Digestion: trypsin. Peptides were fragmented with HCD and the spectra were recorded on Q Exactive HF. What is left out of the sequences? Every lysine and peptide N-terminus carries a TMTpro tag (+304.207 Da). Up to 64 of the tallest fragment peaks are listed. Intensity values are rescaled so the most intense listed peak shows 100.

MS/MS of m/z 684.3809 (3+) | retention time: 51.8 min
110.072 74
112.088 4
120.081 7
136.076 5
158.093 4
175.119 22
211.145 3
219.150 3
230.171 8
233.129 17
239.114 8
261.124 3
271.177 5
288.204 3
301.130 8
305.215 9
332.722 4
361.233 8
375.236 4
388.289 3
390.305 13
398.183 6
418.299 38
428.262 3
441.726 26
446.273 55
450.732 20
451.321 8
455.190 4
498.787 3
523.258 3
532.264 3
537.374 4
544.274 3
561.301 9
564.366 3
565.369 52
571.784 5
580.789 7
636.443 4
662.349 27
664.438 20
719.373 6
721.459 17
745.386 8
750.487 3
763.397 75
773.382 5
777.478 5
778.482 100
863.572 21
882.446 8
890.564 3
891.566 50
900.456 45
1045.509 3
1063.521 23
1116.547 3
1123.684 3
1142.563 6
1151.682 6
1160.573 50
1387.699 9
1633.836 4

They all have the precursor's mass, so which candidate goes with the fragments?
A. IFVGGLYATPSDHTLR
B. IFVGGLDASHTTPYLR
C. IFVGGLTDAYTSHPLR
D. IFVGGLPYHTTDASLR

The answer is D, IFVGGLPYHTTDASLR. Tally of matched b and y ions: 12 for A, 12 for B, 12 for C and 22 for D.

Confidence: secure
Labelled peaks: imm. H = 110.07, imm. R-NH3 = 112.09, imm. F = 120.08, imm. Y = 136.08, y1-NH3 = 158.09, y1 = 175.12, int. LP = 211.15, int. PY-CO = 233.13, int. HT = 239.11, int. PY = 261.12, y2-NH3 = 271.18, y2 = 288.20, int. YH = 301.13, intact tag = 305.22, y3 = 375.24, a1 = 390.31, int. PYH = 398.18, b1 = 418.30, y4-H2O = 428.26, y8-H2O(2+) = 441.73, y4 = 446.27, y8(2+) = 450.73, int. HTTD = 455.19, y9-H2O(2+) = 523.26, y9(2+) = 532.26, a2 = 537.37, y5-NH3 = 544.27, y5 = 561.30, b2 = 565.37, y10-H2O(2+) = 571.78, y10(2+) = 580.79, a3 = 636.44, y6 = 662.35, b3 = 664.44, b4 = 721.46, y7-H2O = 745.39, a5 = 750.49, y7 = 763.40, b5 = 778.48, a6 = 863.57, y8-H2O = 882.45, b6 = 891.57, y8 = 900.46, y9-H2O = 1045.51, y9 = 1063.52, a8 = 1123.68, y10-H2O = 1142.56, b8 = 1151.68, y10 = 1160.57, y13 = 1387.70, y15 = 1633.84